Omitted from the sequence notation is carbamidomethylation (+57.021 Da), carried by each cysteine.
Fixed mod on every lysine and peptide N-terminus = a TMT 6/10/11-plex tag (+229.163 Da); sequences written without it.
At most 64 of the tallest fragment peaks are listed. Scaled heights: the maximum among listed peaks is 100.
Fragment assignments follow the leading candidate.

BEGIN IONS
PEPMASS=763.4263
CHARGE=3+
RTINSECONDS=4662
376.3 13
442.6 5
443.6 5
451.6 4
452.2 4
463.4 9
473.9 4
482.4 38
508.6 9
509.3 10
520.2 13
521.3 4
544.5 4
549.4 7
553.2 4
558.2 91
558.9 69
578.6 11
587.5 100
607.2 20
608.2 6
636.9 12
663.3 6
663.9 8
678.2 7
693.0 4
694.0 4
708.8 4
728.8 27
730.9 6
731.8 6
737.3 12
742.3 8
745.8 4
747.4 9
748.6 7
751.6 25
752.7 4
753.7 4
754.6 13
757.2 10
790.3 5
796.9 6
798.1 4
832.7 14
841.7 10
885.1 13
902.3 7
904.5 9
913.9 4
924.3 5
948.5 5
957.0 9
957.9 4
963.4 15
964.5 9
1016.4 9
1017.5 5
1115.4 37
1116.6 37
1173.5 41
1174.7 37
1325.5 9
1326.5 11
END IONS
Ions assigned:
y1 +K	376.3
y2 +S	463.4
y3 +G	520.2
y4 +S	607.2
y5 +A	678.2
y8 +PTS	963.4
y8++	482.4
y10 +PL	1173.5
y10++	587.5
y11++ +V	636.9
y12++ +N	694.0
b6	902.3
b7 +N	1016.4
b8 +V	1115.4
b8++	558.2
b10 +PL	1325.5
b10++	663.3
b14++	841.7
b15++ +S	885.1
b17++ +GS	957.0
y6-H2O	747.4
b13-H2O++	796.9
b16-H2O++	904.5
y3 M+1	521.3
y4 M+1	608.2
y8 M+1	964.5
b7 M+1	1017.5
Suggested sequence: SAWQSLNVPLPTSASGSK (99%)
Modified residues: only the fixed ones | Elemental formula: C96[13C]8H168N24[15N]2O31 | Calculated mass: 2287.2578 Da | Precursor error: -0.3 ppm | Bond coverage: 9 of 17 | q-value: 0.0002 | Species: Mus musculus | Precursor neutral mass: 2287.257 Da

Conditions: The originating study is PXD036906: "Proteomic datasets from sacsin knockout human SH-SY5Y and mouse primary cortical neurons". The analysed material came from Mus musculus. Proteolysis was carried out with trypsin. Fragmentation: CID. Fragment tolerance: 0.5 m/z.